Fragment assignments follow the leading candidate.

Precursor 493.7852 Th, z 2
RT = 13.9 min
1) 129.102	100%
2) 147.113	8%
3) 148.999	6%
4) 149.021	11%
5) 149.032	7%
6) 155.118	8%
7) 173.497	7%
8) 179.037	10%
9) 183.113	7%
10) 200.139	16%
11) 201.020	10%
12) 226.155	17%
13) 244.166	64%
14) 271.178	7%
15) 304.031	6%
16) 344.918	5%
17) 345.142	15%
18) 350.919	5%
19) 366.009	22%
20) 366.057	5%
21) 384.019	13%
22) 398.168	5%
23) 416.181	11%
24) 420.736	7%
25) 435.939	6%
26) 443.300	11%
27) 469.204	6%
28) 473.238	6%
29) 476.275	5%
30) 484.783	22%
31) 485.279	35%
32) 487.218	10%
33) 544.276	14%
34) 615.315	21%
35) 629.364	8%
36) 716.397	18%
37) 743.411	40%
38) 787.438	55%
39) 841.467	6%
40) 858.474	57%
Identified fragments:
147.113  y1
244.166  y2
443.300  y4
629.364  y6
716.397  y7
787.438  y8
858.474  y9
200.139  b2
271.178  b3
544.276  b6
615.315  b7
743.411  b8
420.736  b9++
129.102  y1-H2O
226.155  y2-H2O
183.113  b2-NH3
484.783  precursor-H2O++
485.279  precursor-NH3++
345.142  internal ASGE
Potential peptides:
1. KAASGEAKPK: 0.99
PTMs: none | Error: +0.2 ppm | Bonds covered: 8 of 9 | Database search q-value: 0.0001 | Measured neutral mass: 985.556 Da | Order not fixed by the main ion series: G5-E6

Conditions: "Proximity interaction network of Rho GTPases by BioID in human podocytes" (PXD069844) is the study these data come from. In terms of species, the sample is from Homo sapiens. Sample conditions: material: immortalized podocytes, streptavidin pulldown; treatment: BioID bait Rac1; genotype: nucleotide-free mutant. Enzyme: trypsin. Recorded on Orbitrap Fusion.